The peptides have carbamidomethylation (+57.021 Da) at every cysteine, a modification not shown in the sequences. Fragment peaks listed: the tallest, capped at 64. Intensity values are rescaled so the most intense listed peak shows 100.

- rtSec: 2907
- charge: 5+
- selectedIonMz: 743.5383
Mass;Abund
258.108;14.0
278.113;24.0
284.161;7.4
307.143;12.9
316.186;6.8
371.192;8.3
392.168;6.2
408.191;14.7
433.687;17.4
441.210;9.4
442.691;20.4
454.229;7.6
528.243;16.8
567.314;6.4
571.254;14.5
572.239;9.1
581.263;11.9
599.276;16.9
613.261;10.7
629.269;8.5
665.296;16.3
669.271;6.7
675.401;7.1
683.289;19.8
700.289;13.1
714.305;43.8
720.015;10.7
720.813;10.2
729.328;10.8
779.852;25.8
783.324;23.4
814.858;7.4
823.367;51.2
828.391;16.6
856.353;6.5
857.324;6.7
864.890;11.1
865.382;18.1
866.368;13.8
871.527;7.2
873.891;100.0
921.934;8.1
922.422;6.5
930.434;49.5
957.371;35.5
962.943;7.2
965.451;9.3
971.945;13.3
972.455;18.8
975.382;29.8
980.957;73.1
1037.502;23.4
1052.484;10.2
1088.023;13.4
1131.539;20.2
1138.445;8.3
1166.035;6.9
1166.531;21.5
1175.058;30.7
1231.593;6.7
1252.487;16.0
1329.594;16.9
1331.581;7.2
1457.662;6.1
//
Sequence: TPQNSADCTYNLSSTLTLTSTQYNSHKEYTCK
P(correct): 0.99
Chemical formula: C155H241N43O59S2 | Precursor mass error: -1.9 ppm | Precursor neutral mass: 3712.655 Da | Order not fixed by the main ion series: T1-N4, C8-T9, K27-E28, C31-K32
Peaks accounted for:
873.891 y14++
980.957 y16++
823.367 y13++
930.434 y15++
714.305 b7
957.371 b9-H2O
1175.058 y20++
975.382 b9
779.852 y12++
278.113 internal YN
1037.502 y17++
1166.531 y9
1131.539 y19++
865.382 y14-NH3++
599.276 b6
1329.594 y10
528.243 b5
828.391 y6
665.296 y10++
1252.487 b11
408.191 y3
571.254 y4
1088.023 y18++
971.945 y16-H2O++
307.143 y2
581.263 b6-H2O
864.890 y14-H2O++
729.328 y11++
613.261 internal PQNSAD
1052.484 y8
720.813 y11-NH3++
441.210 b4
965.451 y7
1138.445 b10
814.858 y13-NH3++
316.186 internal TLT
1231.593 y21++

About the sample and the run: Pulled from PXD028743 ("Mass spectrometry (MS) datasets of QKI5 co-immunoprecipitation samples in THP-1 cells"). Species sampled: Homo sapiens. Sample conditions: strain: THP-1; material: nuclear lysate; treatment: IgG control immunoprecipitation. The sample was digested using trypsin. Instrument used: Q Exactive. Fragmentation used: HCD.